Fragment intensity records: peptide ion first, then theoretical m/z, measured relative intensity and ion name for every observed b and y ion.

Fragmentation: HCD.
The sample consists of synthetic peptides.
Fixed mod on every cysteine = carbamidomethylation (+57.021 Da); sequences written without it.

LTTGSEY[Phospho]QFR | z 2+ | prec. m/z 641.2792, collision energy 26
[175.119, 7] y1
[215.139, 34] b2
[322.187, 8] y2
[373.208, 2] b4
[411.663, 1] y5(2+)
[450.246, 6] y3
[455.179, 17] y6(2+)
[460.240, 2] b5
[483.689, 8] y7(2+)
[534.213, 100] y8(2+)
[584.737, 35] y9(2+)
[693.276, 21] y4
[822.318, 18] y5
[909.350, 31] y6
[966.372, 67] y7
[1067.419, 82] y8
[1168.467, 10] y9

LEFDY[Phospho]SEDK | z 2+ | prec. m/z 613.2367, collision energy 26
[147.113, 3] y1
[243.134, 50] b2
[262.140, 3] y2
[390.202, 2] b3
[418.639, 2] y6(2+)
[478.214, 5] y4
[492.173, 26] y7(2+)
[505.229, 1] b4
[556.695, 3] y8(2+)
[721.244, 10] y5
[836.271, 22] y6
[983.339, 100] y7
[1112.382, 10] y8

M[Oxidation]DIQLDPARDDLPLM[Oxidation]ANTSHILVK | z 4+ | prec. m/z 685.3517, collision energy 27
[147.113, 21] y1
[246.181, 7] y2
[263.070, 62] b2
[376.154, 86] b3
[456.269, 8] y8(2+)
[504.212, 18] b4
[565.305, 26] y10(2+)
[617.296, 6] b5
[643.788, 18] b11(2+)
[669.695, 74] y18(3+)
[670.374, 100] y12(2+)
[696.440, 15] y6
[700.330, 24] b12(2+)
[708.037, 39] y19(3+)
[726.916, 6] y13(2+)
[732.323, 18] b6
[745.732, 52] y20(3+)
[788.418, 99] y21(3+)
[797.488, 20] y7
[805.398, 7] b14(2+)
[826.112, 37] y22(3+)
[911.531, 19] y8
[971.456, 6] b17(2+)
[982.568, 35] y9
[1004.038, 15] y18(2+)
[1061.552, 9] y19(2+)
[1129.603, 19] y10

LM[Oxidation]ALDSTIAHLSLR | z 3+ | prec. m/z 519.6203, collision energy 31
[175.119, 24] y1
[261.127, 35] b2
[288.203, 7] y2
[313.193, 17] y5(2+)
[332.164, 26] b3
[348.711, 12] y6(2+)
[375.235, 23] y3
[405.253, 7] y7(2+)
[445.248, 2] b4
[455.777, 3] y8(2+)
[488.319, 36] y4
[499.293, 29] y9(2+)
[556.807, 44] y10(2+)
[613.349, 37] y11(2+)
[625.378, 45] y5
[648.867, 100] y12(2+)
[696.415, 64] y6
[722.385, 23] y13(2+)
[809.499, 16] y7
[910.547, 7] y8
[997.579, 16] y9
[1112.606, 21] y10

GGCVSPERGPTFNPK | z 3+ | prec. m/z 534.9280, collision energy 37
[115.050, 14] b2
[147.113, 13] y1
[244.166, 88] y2
[275.081, 52] b3
[358.208, 9] y3
[374.149, 1] b4
[458.754, 5] y8(2+)
[505.277, 2] y4
[523.275, 3] y9(2+)
[571.801, 49] y10(2+)
[606.325, 6] y5
[615.317, 100] y11(2+)
[664.852, 37] y12(2+)
[703.377, 2] y6
[744.867, 5] y13(2+)
[760.399, 5] y7
[916.500, 1] y8
[1142.595, 4] y10
[1229.627, 2] y11
[1245.568, 3] b12

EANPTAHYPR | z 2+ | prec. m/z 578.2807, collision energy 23
[175.119, 3] y1
[201.087, 9] b2
[272.172, 21] y2
[315.130, 27] b3
[421.219, 70] y7(2+)
[435.235, 21] y3
[478.241, 82] y8(2+)
[513.759, 19] y9(2+)
[572.294, 24] y4
[584.267, 5] b6
[643.331, 13] y5
[721.326, 12] b7
[744.379, 8] y6
[841.432, 100] y7
[884.390, 16] b8
[955.474, 12] y8

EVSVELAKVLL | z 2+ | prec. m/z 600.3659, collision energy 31
[132.102, 58] y1
[229.118, 100] b2
[245.186, 59] y2
[316.150, 84] b3
[415.219, 10] b4
[442.794, 8] y8(2+)
[472.349, 56] y4
[543.386, 66] y5
[544.261, 10] b5
[656.471, 66] y6
[657.345, 13] b6
[785.513, 96] y7
[856.477, 13] b8
[884.582, 17] y8
[955.546, 70] b9
[971.614, 63] y9
[1068.630, 19] b10

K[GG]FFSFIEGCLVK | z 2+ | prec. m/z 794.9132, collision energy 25
[147.113, 8] y1
[390.214, 43] b2
[537.282, 42] b3
[576.317, 24] y5
[624.314, 14] b4
[705.360, 19] y6
[721.860, 5] b11(2+)
[771.382, 17] b5
[818.444, 31] y7
[884.466, 13] b6
[965.512, 29] y8
[1013.509, 10] b7
[1052.544, 58] y9
[1070.531, 5] b8
[1199.613, 100] y10
[1343.645, 7] b10
[1346.681, 17] y11
[1442.714, 13] b11